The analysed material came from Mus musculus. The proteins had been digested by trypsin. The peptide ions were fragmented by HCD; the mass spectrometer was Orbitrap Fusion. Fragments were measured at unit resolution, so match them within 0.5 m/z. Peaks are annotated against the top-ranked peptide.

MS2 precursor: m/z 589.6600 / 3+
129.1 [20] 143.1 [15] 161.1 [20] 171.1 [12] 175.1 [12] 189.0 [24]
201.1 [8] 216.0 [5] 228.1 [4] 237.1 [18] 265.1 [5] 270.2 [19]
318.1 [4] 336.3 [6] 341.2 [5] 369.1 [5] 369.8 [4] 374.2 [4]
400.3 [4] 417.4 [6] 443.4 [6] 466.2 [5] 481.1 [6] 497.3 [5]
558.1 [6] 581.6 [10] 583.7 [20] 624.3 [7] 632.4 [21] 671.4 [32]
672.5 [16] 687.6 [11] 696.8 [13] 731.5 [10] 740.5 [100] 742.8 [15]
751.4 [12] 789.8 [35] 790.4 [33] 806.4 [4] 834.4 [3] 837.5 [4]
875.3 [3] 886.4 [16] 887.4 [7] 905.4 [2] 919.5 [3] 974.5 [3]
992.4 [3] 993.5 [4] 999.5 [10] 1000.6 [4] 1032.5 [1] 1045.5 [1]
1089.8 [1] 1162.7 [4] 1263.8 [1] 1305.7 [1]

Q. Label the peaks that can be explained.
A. 161.1 [a(2)], 171.1 [b(2)-H2O], 175.1 [y(1)], 189.0 [b(2)], 336.3 [y(6)++], 374.2 [y(3)], 400.3 [y(7)++], 581.6 [y(10)++], 583.7 [parent-H2O+++], 632.4 [y(11)++], 671.4 [y(6)], 672.5 [y(6) 13C], 696.8 [y(12)++], 731.5 [y(13)-H2O++], 740.5 [y(13)++], 789.8 [y(14)++], 886.4 [y(8)], 887.4 [y(8) 13C], 999.5 [y(9)], 1000.6 [y(9) 13C], 1162.7 [y(10)], 1263.8 [y(11)]

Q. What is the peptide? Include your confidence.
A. STVSETYLSKPSIAKR
Match probability: 99%

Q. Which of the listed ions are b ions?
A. b2.

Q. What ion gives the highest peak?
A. m/z 740.5 is assigned as y(13)++, that is, the last 13 residues (SETYLSKPSIAKR), charge 2+.